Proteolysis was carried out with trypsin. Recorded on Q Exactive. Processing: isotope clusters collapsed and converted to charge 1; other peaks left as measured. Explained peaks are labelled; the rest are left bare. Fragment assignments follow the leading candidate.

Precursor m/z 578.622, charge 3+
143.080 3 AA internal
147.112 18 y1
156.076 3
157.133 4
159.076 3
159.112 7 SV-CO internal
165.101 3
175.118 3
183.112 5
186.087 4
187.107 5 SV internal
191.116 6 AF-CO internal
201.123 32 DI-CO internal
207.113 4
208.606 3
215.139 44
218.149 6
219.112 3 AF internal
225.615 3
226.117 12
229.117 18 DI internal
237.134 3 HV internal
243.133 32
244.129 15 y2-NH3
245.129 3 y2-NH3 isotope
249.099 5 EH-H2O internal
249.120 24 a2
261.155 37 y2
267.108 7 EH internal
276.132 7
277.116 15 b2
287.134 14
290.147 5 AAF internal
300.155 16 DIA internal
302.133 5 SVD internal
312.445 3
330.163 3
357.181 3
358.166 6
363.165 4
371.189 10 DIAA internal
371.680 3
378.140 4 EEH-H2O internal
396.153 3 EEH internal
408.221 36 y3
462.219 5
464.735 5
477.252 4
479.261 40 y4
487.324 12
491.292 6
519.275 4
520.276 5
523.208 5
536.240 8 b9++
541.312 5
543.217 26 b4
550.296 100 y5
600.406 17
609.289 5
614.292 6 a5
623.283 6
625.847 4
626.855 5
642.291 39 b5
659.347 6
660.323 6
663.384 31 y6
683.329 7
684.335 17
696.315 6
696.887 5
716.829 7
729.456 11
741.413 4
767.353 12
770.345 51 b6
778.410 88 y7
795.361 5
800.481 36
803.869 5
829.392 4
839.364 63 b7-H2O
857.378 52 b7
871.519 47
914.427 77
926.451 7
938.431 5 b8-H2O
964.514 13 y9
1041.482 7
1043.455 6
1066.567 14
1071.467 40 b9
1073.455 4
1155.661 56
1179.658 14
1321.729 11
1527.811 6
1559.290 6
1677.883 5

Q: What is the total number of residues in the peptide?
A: It contains 15 residues.

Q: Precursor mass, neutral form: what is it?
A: The m/z less the proton mass (1.00728), all multiplied by 3, is 1732.844 Da.

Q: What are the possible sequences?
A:
* FEEHVQSVDIAAFNK - near certain

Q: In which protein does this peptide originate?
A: Elongation factor 1-delta (EEF1D, P29692), residues 266 to 280.